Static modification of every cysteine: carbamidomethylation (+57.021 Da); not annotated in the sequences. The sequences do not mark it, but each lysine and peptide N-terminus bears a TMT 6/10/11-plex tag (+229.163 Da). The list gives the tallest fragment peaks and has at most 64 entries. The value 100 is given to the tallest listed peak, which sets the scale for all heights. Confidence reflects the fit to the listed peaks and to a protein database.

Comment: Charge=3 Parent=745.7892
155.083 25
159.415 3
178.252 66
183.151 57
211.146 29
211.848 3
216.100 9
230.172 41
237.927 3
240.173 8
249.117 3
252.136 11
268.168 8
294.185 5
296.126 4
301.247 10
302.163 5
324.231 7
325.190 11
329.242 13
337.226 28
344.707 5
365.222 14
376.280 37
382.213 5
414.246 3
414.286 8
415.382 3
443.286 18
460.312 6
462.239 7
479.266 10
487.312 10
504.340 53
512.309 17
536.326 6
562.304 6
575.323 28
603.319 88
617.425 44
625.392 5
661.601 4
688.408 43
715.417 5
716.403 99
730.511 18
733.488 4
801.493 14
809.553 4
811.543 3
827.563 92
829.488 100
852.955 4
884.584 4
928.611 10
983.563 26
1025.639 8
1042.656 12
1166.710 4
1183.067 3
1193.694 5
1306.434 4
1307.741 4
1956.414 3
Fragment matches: internal-PG (155.083), internal-LP-28 (183.151), internal-LP (211.146), internal-NT (216.100), cleaved tag (230.172), internal-PGP (252.136), internal-LPG (268.168), a1 (301.247), internal-ILP (324.231), internal-PIN (325.190), b1 (329.242), internal-LPGP (365.222), y1 (376.280), internal-GPIN (382.213), y5(2+) (414.286), b2 (443.286), internal-PGPIN (479.266), y2-17 (487.312), y2 (504.340), a3 (575.323), b3 (603.319), y3 (617.425), a4 (688.408), b4 (716.403), y4 (730.511), a5 (801.493), y5 (827.563), b5 (829.488), y6 (928.611), b7 (983.563), y7 (1042.656), b9 (1193.694), b10 (1307.741)
Candidate: VNCILPGPINTPLLQK - confident
Formula: C96[13C]8H177N23[15N]2O26S; Calculated monoisotopic mass: 2234.3226 Da; Error: +10.3 ppm; Residues whose order the peaks leave open: P6-G7, P8-I9

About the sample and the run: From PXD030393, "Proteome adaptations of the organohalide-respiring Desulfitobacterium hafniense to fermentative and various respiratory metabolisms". Organism(s): Desulfitobacterium hafniense DCB-2. Conditions of this sample: strain: DCB-2; material: cells; extract: OFF-Gel peptide fraction; fraction: 12. Digestion of the proteins employed trypsin. Instrument: Orbitrap Fusion Lumos, HCD.